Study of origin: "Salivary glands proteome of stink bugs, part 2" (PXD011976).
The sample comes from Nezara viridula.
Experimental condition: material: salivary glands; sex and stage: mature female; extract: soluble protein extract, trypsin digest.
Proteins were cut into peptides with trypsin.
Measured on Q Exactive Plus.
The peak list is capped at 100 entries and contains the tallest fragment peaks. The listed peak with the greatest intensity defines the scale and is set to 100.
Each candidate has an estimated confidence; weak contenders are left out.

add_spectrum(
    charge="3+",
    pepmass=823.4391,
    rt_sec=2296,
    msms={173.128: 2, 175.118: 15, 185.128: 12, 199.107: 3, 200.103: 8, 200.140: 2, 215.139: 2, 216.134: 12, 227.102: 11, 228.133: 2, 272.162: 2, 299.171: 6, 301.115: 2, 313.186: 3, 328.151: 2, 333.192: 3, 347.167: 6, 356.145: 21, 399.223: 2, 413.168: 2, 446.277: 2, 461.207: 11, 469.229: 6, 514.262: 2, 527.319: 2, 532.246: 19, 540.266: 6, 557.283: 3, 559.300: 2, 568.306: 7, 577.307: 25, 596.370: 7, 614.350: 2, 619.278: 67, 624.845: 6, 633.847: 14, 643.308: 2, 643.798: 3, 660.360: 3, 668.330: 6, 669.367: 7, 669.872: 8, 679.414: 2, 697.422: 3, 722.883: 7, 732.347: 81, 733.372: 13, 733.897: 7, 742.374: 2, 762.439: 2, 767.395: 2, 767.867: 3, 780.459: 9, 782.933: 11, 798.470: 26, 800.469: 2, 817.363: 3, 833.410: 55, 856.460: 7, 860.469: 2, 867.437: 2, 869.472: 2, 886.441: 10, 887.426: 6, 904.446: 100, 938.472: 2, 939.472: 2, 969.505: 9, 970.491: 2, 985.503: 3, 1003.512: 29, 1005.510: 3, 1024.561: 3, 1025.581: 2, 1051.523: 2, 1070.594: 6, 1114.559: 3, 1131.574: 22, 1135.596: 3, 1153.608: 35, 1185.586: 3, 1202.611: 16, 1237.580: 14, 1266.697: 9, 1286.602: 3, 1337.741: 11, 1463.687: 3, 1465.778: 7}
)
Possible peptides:
#1 ALSKPVTTPEEIAQVATISANGDR, 99%
Molecular formula: C105H178N30O38; Calculated monoisotopic mass: 2467.2918 Da; Error: +1.5 ppm; Share of listed intensity explained: 76%; Bond coverage: 17 of 23; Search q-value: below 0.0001; Source protein: Heat shock protein 60 (NEZAVI_LOCUS5599, A0A9P0EHF6); Protein positions: 153-176; Order not shown by the fragments: A1-L2, K4-V6, P9-E10, T17-I18, G22-D23
Explained peaks: y1 = 175.118 | y3 = 347.167 | y4 = 461.207 | y5 = 532.246 | y6 = 619.278 | y8 = 833.410 | y9 = 904.446 | y10 = 1003.512 | y11 = 1131.574 | y12 = 1202.611 | y17^2+ = 886.441 | b2 = 185.128 | b3 = 272.162 | b6 = 596.370 | b7 = 697.422 | b8 = 798.470 | b10 = 1024.561 | b11 = 1153.608 | b11^2+ = 577.307 | b12 = 1266.697 | b12^2+ = 633.847 | b13 = 1337.741 | b13^2+ = 669.367 | b14 = 1465.778 | b15^2+ = 782.933 | y9-NH3 = 887.426 | y10-H2O = 985.503 | y11-H2O^2+ = 557.283 | y12-NH3 = 1185.586 | b7-H2O = 679.414 | b8-H2O = 780.459 | b11-H2O = 1135.596 | b11-H2O^2+ = 568.306 | b12-H2O^2+ = 624.845 | b13-H2O^2+ = 660.360 | b17-NH3^2+ = 860.469 | TP internal = 199.107 | AQ internal = 200.103 | QV-CO internal = 200.140 | TI internal = 215.139 | SK internal = 216.134 | PE internal = 227.102 | QV internal = 228.133 | AQV internal = 299.171 | SKP internal = 313.186 | TPE internal = 328.151 | PEE internal = 356.145 | PVTT internal = 399.223 | PEEI internal = 469.229 | PEEIA internal = 540.266 | b13^2+ iso1 = 669.872